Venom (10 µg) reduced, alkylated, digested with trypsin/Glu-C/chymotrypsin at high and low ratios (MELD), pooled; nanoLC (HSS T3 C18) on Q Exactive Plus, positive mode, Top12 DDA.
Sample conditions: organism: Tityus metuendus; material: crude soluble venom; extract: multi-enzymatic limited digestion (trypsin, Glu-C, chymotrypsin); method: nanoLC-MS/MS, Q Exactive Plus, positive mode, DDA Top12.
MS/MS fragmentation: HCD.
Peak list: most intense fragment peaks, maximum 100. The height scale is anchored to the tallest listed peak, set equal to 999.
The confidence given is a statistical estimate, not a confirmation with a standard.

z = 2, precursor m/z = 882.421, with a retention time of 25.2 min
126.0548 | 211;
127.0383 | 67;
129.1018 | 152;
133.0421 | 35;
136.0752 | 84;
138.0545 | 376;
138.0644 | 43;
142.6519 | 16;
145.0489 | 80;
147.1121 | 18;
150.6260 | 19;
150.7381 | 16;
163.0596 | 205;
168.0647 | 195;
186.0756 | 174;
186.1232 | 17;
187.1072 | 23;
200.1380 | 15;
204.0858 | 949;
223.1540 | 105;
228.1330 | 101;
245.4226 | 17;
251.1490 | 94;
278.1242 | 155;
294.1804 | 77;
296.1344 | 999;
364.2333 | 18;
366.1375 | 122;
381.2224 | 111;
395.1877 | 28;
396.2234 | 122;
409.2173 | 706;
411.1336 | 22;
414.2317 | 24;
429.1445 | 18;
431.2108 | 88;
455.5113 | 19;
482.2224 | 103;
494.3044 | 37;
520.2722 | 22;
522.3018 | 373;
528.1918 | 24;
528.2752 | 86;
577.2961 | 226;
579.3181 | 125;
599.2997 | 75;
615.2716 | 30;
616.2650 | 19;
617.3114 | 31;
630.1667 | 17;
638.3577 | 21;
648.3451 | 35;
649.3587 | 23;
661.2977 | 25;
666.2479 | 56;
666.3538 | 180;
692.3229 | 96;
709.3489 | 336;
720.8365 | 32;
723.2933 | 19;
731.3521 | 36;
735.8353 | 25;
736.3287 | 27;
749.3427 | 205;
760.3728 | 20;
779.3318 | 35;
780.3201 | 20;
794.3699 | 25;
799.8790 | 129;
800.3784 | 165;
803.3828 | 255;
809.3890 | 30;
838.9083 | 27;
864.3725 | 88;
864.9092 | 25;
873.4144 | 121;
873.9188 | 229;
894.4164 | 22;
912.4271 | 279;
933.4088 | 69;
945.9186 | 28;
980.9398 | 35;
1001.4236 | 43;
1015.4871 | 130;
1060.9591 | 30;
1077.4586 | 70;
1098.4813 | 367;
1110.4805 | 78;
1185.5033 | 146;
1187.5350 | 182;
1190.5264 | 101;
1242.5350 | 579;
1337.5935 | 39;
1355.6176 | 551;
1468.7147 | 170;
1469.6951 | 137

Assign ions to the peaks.
294.18 -> y2+ +KF | 520.27 -> y4+ +PE | 577.30 -> y5+ +G | 692.32 -> y6+ +D | 749.34 -> y7+ +G | 864.37 -> y8+ +D | 1001.42 -> y9+ +H | 1098.48 -> y10+ +P | 1185.50 -> y11+ +S | 1242.54 -> y12+ +G | 1355.62 -> y13+ +L | 1468.71 -> y14+ +I | 803.38 -> y15++ +H | 838.91 -> y16++ +A | 296.13 -> b3+ +SAH | 409.22 -> b4+ +I | 522.30 -> b5+ +L | 579.32 -> b6+ +G | 666.35 -> b7+ +S | 1015.49 -> b10+ +PHD | 1187.54 -> b12+ +GD | 735.84 -> b15++ +GPE | 799.88 -> b16++ +K | 1337.59 -> y13-H2O+ | 794.37 -> y15-H2O++ | 278.12 -> b3-H2O+ | 648.35 -> b7-H2O+ | 381.22 -> a4+ | 494.30 -> a5+ | 638.36 -> a7+ | 873.41 -> p-H2O++ | 223.15 -> HI-CO internal | 251.15 -> HI internal | 364.23 -> HIL internal | 800.38 -> b16++ isotope | 873.92 -> p-H2O++ isotope

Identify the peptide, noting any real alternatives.
SAHILGSPHDGDGPEKF, 0.99

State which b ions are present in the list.
b3, b4, b5, b6, b7, b10, b12, b15 and b16.